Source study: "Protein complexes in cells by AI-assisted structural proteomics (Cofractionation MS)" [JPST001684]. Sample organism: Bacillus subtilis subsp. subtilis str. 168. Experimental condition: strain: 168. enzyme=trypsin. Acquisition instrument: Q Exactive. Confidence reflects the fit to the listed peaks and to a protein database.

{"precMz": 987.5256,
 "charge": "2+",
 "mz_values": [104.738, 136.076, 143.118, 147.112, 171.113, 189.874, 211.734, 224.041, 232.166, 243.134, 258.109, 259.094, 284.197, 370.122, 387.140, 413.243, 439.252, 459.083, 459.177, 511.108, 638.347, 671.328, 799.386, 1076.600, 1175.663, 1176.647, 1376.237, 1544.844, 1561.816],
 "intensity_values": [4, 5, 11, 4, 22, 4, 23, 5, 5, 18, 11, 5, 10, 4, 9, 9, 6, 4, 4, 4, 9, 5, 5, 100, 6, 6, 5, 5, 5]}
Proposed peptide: no reliable match
Neutral mass: 1973.037 Da